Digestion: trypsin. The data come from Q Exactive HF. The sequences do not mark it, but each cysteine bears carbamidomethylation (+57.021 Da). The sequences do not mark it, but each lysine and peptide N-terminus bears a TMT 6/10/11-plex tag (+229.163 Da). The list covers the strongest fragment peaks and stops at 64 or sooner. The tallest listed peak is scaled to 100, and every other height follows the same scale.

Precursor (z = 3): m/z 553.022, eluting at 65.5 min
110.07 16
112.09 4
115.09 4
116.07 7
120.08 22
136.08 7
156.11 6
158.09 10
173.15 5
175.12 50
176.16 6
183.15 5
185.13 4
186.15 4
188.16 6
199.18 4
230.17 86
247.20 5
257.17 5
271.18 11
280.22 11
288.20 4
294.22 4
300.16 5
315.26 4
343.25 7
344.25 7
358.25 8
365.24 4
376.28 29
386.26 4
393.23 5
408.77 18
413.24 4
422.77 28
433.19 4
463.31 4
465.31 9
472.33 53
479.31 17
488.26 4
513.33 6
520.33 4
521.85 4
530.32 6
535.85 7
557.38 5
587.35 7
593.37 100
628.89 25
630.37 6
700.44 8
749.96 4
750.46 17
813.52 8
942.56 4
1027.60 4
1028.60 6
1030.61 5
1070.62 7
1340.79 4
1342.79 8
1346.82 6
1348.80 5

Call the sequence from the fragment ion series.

The precursor is at m/z 553.022, its charge is 3+, and its neutral mass is 1656.044 Da.

y ions read from the C-terminal end; the starting point is water plus a proton (19.018):
y1 175.12: +156.10 = R
y2 288.20: +113.08 = L/I
y4 472.33: +184.13 = perhaps A + L/I (order unknown)
y5 587.35: +115.02 = D
y6 700.44: +113.09 = L/I
y7 813.52: +113.08 = L/I
y8 942.56: +129.04 = E
y9 1070.62: +128.06 = Q
The whole peptide (MH+) lies 586.43 above the last y ion, matching K(+229.16) with the terminal +229.16

From these steps alone: KQELLD<gap 184.13>LR. Leu and Ile weigh the same, so both are written L.

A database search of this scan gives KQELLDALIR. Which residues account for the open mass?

184.13 = AL (calculated 184.121)
Peptide mass: 1656.034 Da (calculated).

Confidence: 99%
Assignments:
b6 2+	593.37
whole tag	230.17
y4	472.33
y1	175.12
b3 2+	422.77
b7 2+	628.89
b4 2+	479.31
y2-NH3	271.18
y1-NH3	158.09
b2 2+	358.25
y6	700.44
y7	813.52
b5 2+	535.85
y5	587.35
y9	1070.62
int. LDA	300.16
Imm-R-NH3	112.09
b1 2+	294.22
int. AL	185.13
y8	942.56
int. LLDA	413.24
y2	288.20